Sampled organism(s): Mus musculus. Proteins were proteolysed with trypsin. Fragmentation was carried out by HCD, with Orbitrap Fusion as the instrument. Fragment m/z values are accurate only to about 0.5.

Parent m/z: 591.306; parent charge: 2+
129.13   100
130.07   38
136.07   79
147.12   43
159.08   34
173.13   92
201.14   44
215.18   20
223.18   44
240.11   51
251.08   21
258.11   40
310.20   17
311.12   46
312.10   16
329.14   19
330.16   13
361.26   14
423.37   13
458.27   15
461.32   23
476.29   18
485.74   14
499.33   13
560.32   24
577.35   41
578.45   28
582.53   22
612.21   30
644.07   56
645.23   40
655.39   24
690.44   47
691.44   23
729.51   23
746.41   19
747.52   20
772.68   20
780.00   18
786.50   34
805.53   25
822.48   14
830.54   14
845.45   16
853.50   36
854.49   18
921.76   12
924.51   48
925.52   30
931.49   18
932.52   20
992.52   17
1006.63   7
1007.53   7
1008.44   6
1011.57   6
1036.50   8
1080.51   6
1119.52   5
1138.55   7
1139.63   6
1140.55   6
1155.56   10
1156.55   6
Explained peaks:
- y1, 147.12
- y3, 361.26
- y4, 476.29
- y5, 577.35
- y6, 690.44
- y7, 853.50
- y8, 924.51
- b2, 258.11
- b3, 329.14
- y1-H2O, 129.13
- y4-H2O, 458.27
- y5-NH3, 560.32
- b2-H2O, 240.11
- b3-H2O, 311.12
- prec-H2O++, 582.53
- imm(Y), 136.07
- y6 isotope, 691.44
- y7 isotope, 854.49
- y8 isotope, 925.52
Peptide candidates:
  EQAYLTDLTK (99%)
PTMs: none
Molecular formula: C52H84N12O19
Calculated monoisotopic mass: 1180.5976 Da
Share of listed intensity explained: 43%
From protein: Gamma-tubulin complex component 6 (Tubgcp6, G5E8P0)
Protein's organism: Mus musculus
Residues whose order the peaks leave open: E1-Q2, L8-T9